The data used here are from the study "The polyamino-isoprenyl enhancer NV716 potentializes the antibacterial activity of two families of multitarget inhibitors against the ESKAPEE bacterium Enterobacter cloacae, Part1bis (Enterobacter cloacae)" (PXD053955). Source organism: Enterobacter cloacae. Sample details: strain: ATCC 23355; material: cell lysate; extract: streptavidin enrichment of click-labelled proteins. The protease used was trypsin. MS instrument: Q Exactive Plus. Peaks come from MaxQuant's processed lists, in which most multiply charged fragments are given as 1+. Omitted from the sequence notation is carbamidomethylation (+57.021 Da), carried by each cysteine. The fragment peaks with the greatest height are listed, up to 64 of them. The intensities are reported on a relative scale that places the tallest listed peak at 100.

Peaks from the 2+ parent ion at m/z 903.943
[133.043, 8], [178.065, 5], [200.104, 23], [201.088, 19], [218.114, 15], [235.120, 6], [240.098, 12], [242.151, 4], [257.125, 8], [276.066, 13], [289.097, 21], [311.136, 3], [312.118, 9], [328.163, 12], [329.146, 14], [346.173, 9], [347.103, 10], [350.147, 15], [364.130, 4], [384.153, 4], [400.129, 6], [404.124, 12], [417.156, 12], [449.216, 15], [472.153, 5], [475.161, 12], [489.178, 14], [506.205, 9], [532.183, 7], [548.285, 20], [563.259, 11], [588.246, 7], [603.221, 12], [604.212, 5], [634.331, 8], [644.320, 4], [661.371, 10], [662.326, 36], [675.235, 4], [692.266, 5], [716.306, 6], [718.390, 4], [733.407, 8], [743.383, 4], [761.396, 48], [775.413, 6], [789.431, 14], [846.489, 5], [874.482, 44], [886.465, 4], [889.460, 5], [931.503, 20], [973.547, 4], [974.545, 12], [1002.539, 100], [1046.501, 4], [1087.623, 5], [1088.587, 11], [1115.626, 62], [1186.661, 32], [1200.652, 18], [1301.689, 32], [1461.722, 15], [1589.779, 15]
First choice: GGVPHDVVLGAIADCQQA
Probability correct: 0.99
Modified residues: only the fixed ones
Molecular formula: C76H123N23O26S
Theoretical neutral mass: 1805.8730 Da
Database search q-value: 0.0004
Protein match: 3-dehydroquinate synthase (aroB, A0A7H8UC49)
Protein positions: 345-362
Species: Enterobacter cloacae
Observed mass: 1805.871 Da
Order not shown by the fragments: G1-D6, Q17-A18
Matched peaks:
* 218.114 = y2
* 346.173 = y3
* 506.205 = y4
* 692.266 = y6
* 1046.501 = y10
* 563.259 = b6
* 662.326 = b7
* 761.396 = b8
* 874.482 = b9
* 931.503 = b10
* 1002.539 = b11
* 1115.626 = b12
* 1186.661 = b13
* 1301.689 = b14
* 1461.722 = b15
* 1589.779 = b16
* 200.104 = y2-H2O
* 201.088 = y2-NH3
* 328.163 = y3-H2O
* 329.146 = y3-NH3
* 489.178 = y4-NH3
* 603.221 = y5-H2O
* 644.320 = b7-H2O
* 743.383 = b8-H2O
* 634.331 = a7
* 733.407 = a8
* 846.489 = a9
* 974.545 = a11
* 1087.623 = a12
* 235.120 = int. PH
* 242.151 = int. LGA
* 257.125 = int. QQ
* 276.066 = int. DC
* 289.097 = int. CQ
* 347.103 = int. ADC
* 350.147 = int. PHD
* 404.124 = int. DCQ
* 417.156 = int. CQQ
* 449.216 = int. VPHD
* 475.161 = int. ADCQ
* 532.183 = int. DCQQ
* 548.285 = int. PHDVV
* 661.371 = int. PHDVVL
* 133.043 = imm C(cam)